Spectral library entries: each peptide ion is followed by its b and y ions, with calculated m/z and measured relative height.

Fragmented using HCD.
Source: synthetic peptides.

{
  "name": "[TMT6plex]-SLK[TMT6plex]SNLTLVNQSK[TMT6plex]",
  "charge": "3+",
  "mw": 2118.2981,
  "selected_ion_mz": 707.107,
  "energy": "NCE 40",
  "peaks": [[601.879, 10000, "b7++"], [494.813, 6699, "b5++"], [705.409, 5801, "y4"], [551.355, 5200, "b6++"], [463.308, 4700, "y2"], [658.421, 4199, "b8++"], [376.276, 3201, "y1"], [804.478, 2800, "y5"], [591.366, 2500, "y3"], [917.562, 2100, "y6"], [707.955, 1400, "b9++"], [1018.609, 1400, "y7"], [988.619, 1200, "b5"], [317.202, 1100, "b1"], [764.977, 1000, "b10++"], [1202.751, 1000, "b7"], [394.276, 800, "b3++"], [430.286, 800, "b2"], [1101.703, 700, "b6"], [437.792, 500, "b4++"], [1315.835, 500, "b8"], [1131.693, 400, "y8"], [1332.768, 400, "y10"], [874.576, 300, "b4"], [1414.903, 200, "b9"]]
}

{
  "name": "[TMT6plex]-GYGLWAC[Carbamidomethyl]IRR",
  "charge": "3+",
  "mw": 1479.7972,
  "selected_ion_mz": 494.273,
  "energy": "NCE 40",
  "peaks": [[507.276, 10000, "b3"], [175.119, 8901, "y1"], [620.361, 6802, "b4"], [450.255, 2400, "b2"], [287.192, 1600, "b1"], [806.440, 1000, "b5"], [431.229, 900, "y6++"], [675.372, 800, "y5"], [604.335, 700, "y4"], [444.304, 500, "y3"], [516.282, 500, "y8++"], [877.477, 500, "b6"], [653.850, 400, "b9++"], [861.451, 400, "y6"], [222.656, 300, "y3++"], [302.671, 300, "y4++"], [331.220, 300, "y2"], [338.190, 300, "y5++"], [597.814, 300, "y9++"], [1037.508, 300, "b7"], [487.771, 200, "y7++"], [1150.592, 200, "b8"], [166.114, 100, "y2++"]]
}

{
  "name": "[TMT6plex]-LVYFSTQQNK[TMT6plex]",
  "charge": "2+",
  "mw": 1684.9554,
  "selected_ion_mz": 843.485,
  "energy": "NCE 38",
  "peaks": [[343.254, 10000, "b1"], [442.323, 7202, "b2"], [605.386, 5098, "b3"], [934.516, 3401, "y6"], [376.276, 2900, "y1"], [490.319, 2800, "y2"], [752.454, 2700, "b4"], [618.377, 2500, "y3"], [1081.584, 2500, "y7"], [1244.647, 2200, "y8"], [839.486, 2000, "b5"], [847.484, 1700, "y5"], [1343.716, 1500, "y9"], [746.436, 1400, "y4"], [940.534, 900, "b6"], [1068.593, 600, "b7"]]
}

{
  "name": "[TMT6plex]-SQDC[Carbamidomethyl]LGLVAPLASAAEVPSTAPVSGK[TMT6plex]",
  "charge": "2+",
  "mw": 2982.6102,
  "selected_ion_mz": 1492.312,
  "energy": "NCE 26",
  "peaks": [[1072.620, 10000, "y9"], [1173.614, 4900, "b9"], [1102.576, 3999, "b8"], [716.450, 3401, "y5"], [560.288, 2200, "b3"], [1171.688, 1500, "y10"], [1003.508, 1300, "b7"], [520.329, 1100, "y3"], [1912.005, 1100, "b17"], [787.488, 1000, "y6"], [1811.011, 900, "y17"], [833.402, 800, "b5"], [1371.768, 800, "y12"], [1454.787, 700, "b12"], [433.297, 600, "y2"], [890.424, 600, "b6"], [1300.731, 600, "y11"], [1383.750, 600, "b11"], [1529.837, 600, "y14"], [376.276, 500, "y1"], [1600.874, 500, "y15"], [1882.048, 500, "y18"], [888.535, 400, "y7"], [1812.936, 400, "b16"], [720.318, 300, "b4"], [975.567, 300, "y8"], [1541.819, 300, "b13"], [317.202, 200, "b1"], [1442.805, 200, "y13"], [1612.857, 200, "b14"], [1683.894, 200, "b15"]]
}